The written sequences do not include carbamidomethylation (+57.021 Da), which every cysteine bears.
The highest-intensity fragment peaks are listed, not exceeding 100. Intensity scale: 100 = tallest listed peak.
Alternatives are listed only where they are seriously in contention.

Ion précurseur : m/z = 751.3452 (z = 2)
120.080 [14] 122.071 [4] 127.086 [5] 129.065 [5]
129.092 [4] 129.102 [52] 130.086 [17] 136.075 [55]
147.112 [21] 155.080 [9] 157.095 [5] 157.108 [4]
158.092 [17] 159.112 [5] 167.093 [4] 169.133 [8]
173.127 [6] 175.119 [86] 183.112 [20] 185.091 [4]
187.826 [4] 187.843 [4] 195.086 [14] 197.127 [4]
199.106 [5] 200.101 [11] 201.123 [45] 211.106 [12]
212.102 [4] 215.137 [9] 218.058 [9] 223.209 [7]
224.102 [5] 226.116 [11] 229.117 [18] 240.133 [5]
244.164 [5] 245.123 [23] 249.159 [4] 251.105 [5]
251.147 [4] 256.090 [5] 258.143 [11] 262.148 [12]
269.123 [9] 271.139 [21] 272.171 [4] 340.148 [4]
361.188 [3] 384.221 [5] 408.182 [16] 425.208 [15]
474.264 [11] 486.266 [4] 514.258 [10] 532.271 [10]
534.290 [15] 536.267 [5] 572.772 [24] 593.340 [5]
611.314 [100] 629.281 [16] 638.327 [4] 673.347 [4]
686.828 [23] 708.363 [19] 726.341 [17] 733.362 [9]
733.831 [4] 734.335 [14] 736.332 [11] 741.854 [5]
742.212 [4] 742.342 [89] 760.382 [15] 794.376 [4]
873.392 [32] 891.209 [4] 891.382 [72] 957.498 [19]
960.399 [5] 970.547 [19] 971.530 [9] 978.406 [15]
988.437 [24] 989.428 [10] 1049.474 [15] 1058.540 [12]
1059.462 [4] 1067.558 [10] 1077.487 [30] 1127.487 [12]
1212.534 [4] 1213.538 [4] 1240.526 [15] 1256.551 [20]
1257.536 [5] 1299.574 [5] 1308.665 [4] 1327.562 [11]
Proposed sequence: EVERDFDSVYSR - confident
Modified residues: none
Monoisotopic mass: 1500.6845 Da
Precursor error: -5.7 ppm
Intensity explained: 56%
Backbone bonds with an ion: 11 of 11
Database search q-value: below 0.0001
Observed mass: 1500.676 Da
Order taken from the database: none
Labelled peaks:
120.080 → F immonium
136.075 → Y immonium
157.108 → y1-H2O
158.092 → y1-NH3
175.119 → y1
201.123 → a2
211.106 → b2-H2O
229.117 → b2
245.123 → y2-NH3
262.148 → y2
340.148 → b3-H2O
408.182 → y3-NH3
425.208 → y3
486.266 → a4
514.258 → b4
572.772 → y9++
611.314 → y5
629.281 → b5
686.828 → y11++
726.341 → y6
742.342 → precursor-H2O++
891.382 → b7
960.399 → b8-H2O
978.406 → b8
988.437 → y8
1059.462 → b9-H2O
1077.487 → b9
1240.526 → b10
1256.551 → y10-NH3
1299.574 → a11
1327.562 → b11

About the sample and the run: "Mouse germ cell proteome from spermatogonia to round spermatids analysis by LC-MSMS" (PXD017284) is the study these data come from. The sample material stems from Mus musculus. Conditions of this sample: material: male germ cells; fraction: fraction 1. Digestion enzyme: trypsin. MS2 spectra: HCD, acquired on Q Exactive HF.